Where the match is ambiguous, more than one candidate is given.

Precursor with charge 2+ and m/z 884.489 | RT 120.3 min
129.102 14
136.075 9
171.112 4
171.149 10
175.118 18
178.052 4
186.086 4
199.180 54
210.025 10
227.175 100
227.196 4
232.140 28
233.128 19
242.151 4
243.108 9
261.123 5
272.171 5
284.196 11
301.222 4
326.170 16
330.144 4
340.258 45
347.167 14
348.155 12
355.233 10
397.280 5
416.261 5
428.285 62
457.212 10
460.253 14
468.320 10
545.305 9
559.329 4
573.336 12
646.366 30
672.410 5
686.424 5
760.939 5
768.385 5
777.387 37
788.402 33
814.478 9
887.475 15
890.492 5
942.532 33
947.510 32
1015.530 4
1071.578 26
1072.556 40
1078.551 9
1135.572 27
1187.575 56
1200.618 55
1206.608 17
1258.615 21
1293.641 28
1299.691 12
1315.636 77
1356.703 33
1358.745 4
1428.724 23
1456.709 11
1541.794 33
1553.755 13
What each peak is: {"175.118": "y1 +R", "232.140": "y2 +G", "347.167": "y3 +D", "460.253": "y4 +L", "573.336": "y5 +L", "686.424": "y6 +L", "814.478": "y7 +Q", "942.532": "y9 +GA", "1071.578": "y10 +E", "1200.618": "y11 +E", "1299.691": "y12 +V", "1356.703": "y13 +G", "1541.794": "y15 +GQ", "227.175": "b2 +LI", "284.196": "b3 +G", "330.144": "y3-17", "199.180": "a2", "243.108": "internal-GQG", "340.258": "internal-LLL", "355.233": "internal-QLL", "468.320": "internal-QLLL"}
Proposed peptide: LIGQGVEEGAQLLLDGR
P(correct): 0.90
Modified residues: none | Elemental formula: C76H130N22O26 | Bond coverage: 14 of 16 | Source protein: Methylmalonate-semialdehyde dehydrogenase [acylating] (mmsA, P28810) | Location: 335-351 | Species: Pseudomonas aeruginosa

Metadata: Derived from Pseudomonas aeruginosa PAO1. Experimental condition: strain: PAO1; material: cell lysate; medium: iron-starvation medium. Digest: trypsin. Source instrument: Q Exactive.